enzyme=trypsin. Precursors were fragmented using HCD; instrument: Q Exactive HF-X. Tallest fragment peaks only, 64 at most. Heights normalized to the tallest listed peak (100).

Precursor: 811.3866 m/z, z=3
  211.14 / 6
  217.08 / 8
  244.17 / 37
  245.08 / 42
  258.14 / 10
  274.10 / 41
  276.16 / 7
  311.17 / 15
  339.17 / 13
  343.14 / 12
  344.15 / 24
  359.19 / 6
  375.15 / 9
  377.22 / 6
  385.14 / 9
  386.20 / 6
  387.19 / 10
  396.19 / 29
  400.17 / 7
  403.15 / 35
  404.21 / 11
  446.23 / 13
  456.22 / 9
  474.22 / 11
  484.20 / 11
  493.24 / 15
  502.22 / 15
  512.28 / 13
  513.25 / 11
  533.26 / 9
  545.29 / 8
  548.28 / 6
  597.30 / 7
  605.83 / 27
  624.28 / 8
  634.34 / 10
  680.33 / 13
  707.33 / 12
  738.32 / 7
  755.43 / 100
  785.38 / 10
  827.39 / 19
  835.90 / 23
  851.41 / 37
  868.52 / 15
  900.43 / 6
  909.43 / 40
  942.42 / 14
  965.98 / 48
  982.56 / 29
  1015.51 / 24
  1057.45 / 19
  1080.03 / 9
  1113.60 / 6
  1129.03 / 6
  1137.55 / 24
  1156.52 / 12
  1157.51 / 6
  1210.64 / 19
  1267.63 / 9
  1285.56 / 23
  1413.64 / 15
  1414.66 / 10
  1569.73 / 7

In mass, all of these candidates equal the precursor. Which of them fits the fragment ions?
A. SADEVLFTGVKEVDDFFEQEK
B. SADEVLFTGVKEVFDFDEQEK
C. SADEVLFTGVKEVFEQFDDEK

A: SADEVLFTGVKEVDDFFEQEK. Per candidate, the matched b and y ions number 22 for A, 19 for B and 17 for C.

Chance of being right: 0.99
Assigned peaks: 217.08 DE-CO internal, 245.08 DE internal, 258.14 y2-H2O, 274.10 b3, 276.16 y2, 344.15 DEV internal, 375.15 a4, 385.14 b4-H2O, 386.20 y3-H2O, 387.19 y3-NH3, 403.15 b4, 404.21 y3, 474.22 a5, 484.20 b5-H2O, 502.22 b5, 533.26 y4, 680.33 y5, 707.33 y11++, 785.38 y13++, 827.39 y6, 835.90 y14++, 900.43 y15-H2O++, 909.43 y15++, 942.42 y7, 965.98 y16++, 1015.51 y17++, 1057.45 y8, 1080.03 y18++, 1129.03 y19-NH3++, 1137.55 y19++, 1156.52 y9, 1285.56 y10, 1413.64 y11, 1569.73 y13